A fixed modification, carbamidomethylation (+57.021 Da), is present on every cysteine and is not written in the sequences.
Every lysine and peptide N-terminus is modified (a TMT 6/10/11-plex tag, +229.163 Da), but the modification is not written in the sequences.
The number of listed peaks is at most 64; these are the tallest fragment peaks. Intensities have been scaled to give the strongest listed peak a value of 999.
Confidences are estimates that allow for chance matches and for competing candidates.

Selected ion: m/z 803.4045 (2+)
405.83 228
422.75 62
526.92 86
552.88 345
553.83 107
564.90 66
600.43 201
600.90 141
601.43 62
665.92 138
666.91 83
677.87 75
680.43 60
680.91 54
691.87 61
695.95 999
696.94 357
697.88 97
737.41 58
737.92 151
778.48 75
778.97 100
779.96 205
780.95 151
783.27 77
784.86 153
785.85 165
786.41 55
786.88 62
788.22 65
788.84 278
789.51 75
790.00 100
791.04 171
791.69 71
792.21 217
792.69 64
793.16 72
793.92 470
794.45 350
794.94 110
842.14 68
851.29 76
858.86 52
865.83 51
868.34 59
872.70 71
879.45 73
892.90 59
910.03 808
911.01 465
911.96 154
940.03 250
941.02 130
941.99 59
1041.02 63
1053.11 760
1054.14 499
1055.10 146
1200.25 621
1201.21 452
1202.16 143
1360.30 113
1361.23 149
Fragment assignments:
ion	m/z
b4	695.95
y7	910.03
b7	1053.11
b8	1200.25
b7 isotope	1054.14
precursor-H2O^2	793.92
y7 isotope	911.01
b8 isotope	1201.21
b4 isotope	696.94
y4	552.88
b6	940.03
y3	405.83
y5	665.92
b6 isotope	941.02
b9	1360.30
y4 isotope	553.83
b4-H2O	677.87
b3	564.90
y8	1041.02
Candidates:
* FSTMPFLFCNI	99%
Modifications: only the fixed ones
Calculated monoisotopic mass: 1604.7934 Da
Mass error: +0.7 ppm
Backbone bonds with an ion: 6 of 10
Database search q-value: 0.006
From protein: Collagen alpha-1(IV) chain (COL4A1, P02462)
Position in protein: 1497-1507
Measured neutral mass: 1604.794 Da

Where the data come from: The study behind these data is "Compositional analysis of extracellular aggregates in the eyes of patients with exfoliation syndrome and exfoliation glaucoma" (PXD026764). Sample origin: Homo sapiens. Experimental condition: material: lens capsule; fraction: 40% acetonitrile elution step. Digest: trypsin. Instrument: Orbitrap Fusion; fragmentation: CID. The fragment scans are low resolution (about ±0.5 m/z).